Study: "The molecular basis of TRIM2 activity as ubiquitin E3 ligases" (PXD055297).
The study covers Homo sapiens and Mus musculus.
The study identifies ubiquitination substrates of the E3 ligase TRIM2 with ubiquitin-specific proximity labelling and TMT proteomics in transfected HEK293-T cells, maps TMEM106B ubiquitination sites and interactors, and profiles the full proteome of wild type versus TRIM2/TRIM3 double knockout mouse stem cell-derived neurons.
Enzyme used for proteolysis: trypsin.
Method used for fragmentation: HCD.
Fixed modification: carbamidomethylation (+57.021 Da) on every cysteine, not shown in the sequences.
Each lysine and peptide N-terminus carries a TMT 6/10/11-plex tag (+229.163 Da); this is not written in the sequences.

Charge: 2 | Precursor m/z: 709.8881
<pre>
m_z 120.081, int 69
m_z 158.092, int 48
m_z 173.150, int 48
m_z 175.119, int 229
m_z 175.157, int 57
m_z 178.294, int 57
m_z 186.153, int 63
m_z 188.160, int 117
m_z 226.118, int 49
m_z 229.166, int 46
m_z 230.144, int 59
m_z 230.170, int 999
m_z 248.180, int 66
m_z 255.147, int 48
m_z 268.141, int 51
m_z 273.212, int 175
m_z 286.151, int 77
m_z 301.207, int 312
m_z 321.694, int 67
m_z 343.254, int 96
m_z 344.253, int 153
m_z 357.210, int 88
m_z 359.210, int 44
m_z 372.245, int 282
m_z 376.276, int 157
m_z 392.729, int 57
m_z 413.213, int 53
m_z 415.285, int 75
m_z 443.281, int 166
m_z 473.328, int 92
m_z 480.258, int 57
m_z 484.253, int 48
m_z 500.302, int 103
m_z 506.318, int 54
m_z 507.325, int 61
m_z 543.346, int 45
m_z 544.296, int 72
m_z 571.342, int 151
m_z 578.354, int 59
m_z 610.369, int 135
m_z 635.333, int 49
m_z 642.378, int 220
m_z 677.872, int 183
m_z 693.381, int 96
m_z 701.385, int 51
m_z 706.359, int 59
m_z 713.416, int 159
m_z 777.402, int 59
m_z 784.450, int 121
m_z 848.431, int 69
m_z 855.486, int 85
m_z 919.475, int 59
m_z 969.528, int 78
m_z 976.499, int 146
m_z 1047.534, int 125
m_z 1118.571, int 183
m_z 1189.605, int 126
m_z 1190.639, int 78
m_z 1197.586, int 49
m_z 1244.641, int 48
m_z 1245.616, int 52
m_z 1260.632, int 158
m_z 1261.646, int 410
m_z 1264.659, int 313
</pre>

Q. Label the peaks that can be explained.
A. 120.081 imm(F) | 158.092 y1-NH3 | 175.119 y1 | 230.170 intact tag | 273.212 a1 | 286.151 y2-NH3 | 301.207 b1 | 344.253 a2 | 372.245 b2 | 415.285 a3 | 443.281 b3 | 500.302 b4 | 543.346 a5 | 571.342 b5 | 635.333 y6 | 642.378 b6 | 701.385 parent-NH3²⁺ | 706.359 y7 | 713.416 b7 | 777.402 y8 | 784.450 b8 | 848.431 y9 | 855.486 b9 | 919.475 y10 | 969.528 b11 | 976.499 y11 | 1047.534 y12 | 1118.571 y13

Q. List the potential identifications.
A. AAAGAAAAAGGFQR
Confidence: 99%